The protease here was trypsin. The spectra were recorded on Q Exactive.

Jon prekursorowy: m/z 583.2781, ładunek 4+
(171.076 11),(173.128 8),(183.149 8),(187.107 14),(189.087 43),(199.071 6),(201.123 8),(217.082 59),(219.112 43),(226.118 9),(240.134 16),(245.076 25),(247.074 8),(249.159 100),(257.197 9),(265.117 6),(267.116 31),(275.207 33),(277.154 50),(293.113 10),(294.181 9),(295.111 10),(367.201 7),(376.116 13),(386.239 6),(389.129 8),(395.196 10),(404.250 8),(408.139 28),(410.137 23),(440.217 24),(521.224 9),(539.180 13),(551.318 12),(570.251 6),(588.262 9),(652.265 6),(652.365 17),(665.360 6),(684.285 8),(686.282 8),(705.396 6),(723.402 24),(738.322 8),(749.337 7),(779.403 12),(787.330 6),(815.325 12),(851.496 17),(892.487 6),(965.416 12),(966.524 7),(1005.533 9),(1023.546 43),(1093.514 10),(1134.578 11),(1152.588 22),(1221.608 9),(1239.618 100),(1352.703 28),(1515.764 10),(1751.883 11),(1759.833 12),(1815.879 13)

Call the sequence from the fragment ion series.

Converting the precursor at m/z 583.2781 (4+) to neutral mass gives 2329.083 Da.

Stepping through the y ions from the C-terminus, beginning from water plus a proton (19.018):
y2 275.207: +256.189 = tentatively K + K
y3 404.250: +129.043 = E
y4 551.318: +147.068 = F
y5 652.365: +101.047 = T
y6 723.402: +71.037 = A
y7 851.496: +128.094 = K
y8 966.524: +115.028 = D
y9 1023.546: +57.022 = G
y10 1152.588: +129.042 = E
y11 1239.618: +87.030 = S
y12 1352.703: +113.085 = L/I
y13 1515.764: +163.061 = Y
y15 1759.833: +244.069 = a gap that fits D + E, or M(+15.99) + P (order open)
Step from the last y ion to MH+: 570.26 = unidentified residues

From a start of one proton (1.007), the b ions read from the N-terminal end:
b2 277.154: +276.147 = a gap that fits L/I + Y (order open)
b3 440.217: +163.063 = Y
b5 686.282: +246.065 = a gap that fits D + M (order open)
b6 815.325: +129.043 = E

b 440.217 plus y 1759.833 differs from the neutral mass plus two protons by 131.05 = M
b 686.282 plus y 1759.833 differs from the neutral mass plus two protons by 115.02 = D

That gives (276.147 Da)YMDEYLSEGDKATFE(256.189 Da); these steps do not settle the rest. Any L could be I.

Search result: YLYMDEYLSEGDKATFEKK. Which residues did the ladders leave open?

YL accounts for the 276.147 gap (calc. 276.147).
KK accounts for the 256.189 gap (calc. 256.190).
Peptide mass: 2329.082 Da (calculated).

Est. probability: 99%
Annotation: 275.207: y2, 404.250: y3, 551.318: y4, 652.365: y5, 723.402: y6, 851.496: y7, 966.524: y8, 1023.546: y9, 1152.588: y10, 1239.618: y11, 1352.703: y12, 1515.764: y13, 1759.833: y15, 277.154: b2, 440.217: b3, 686.282: b5, 815.325: b6, 257.197: y2-H2O, 386.239: y3-H2O, 705.396: y6-H2O, 1005.533: y9-H2O, 1134.578: y10-H2O, 1221.608: y11-H2O, 249.159: a2, 787.330: a6, 173.128: LS-CO internal, 189.087: SE-CO internal, 199.071: SE-H2O internal, 201.123: LS internal, 217.082: SE internal, 245.076: DE internal, 247.074: MD internal, 265.117: EY-CO internal, 267.116: YM-CO internal, 293.113: EY internal, 295.111: YM internal, 376.116: MDE internal, 389.129: SEGD internal, 408.139: DEY internal, 410.137: YMD internal, 521.224: DEYL internal, 539.180: YMDE internal